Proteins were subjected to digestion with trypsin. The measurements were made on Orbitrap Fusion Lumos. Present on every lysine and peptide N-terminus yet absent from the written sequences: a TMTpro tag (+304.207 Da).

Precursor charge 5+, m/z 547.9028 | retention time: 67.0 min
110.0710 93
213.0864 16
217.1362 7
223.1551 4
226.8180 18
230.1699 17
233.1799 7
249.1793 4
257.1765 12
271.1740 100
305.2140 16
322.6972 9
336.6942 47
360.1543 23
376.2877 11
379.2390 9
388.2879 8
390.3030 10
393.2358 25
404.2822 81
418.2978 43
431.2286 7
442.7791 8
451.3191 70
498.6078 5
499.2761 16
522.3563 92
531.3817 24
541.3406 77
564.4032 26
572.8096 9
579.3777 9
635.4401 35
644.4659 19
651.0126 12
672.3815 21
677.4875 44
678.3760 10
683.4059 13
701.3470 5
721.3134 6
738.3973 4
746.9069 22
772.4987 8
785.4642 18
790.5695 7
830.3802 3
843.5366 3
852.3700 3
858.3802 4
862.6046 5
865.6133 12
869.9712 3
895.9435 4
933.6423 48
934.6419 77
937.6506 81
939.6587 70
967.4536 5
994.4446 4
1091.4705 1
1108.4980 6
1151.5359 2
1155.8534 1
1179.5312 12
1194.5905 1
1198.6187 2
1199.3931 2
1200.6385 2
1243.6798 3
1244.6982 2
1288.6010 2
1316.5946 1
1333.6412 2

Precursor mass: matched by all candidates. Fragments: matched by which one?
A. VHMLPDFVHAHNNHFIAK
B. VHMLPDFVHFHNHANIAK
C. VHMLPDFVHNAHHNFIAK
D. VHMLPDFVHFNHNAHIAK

D, i.e. VHMLPDFVHFNHNAHIAK. The b and y ion matches total 17 for A, 17 for B, 17 for C and 19 for D.

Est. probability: 99%
Assignments:
- y1, 451.3191
- y2, 522.3563
- y3, 635.4401
- y4, 772.4987
- y5, 843.5366
- y9^2, 678.3760
- y10^2, 746.9069
- y12^2, 869.9712
- y14^3, 651.0126
- b1, 404.2822
- b2, 541.3406
- b2^2, 271.1740
- b3, 672.3815
- b3^2, 336.6942
- b4, 785.4642
- b4^2, 393.2358
- b6^2, 499.2761
- b7^2, 572.8096
- b8, 1243.6798
- y10-17^2, 738.3973
- a1, 376.2877
- int(PD), 213.0864
- int(PDF), 360.1543
- immonium H, 110.0710
- cleaved tag, 305.2140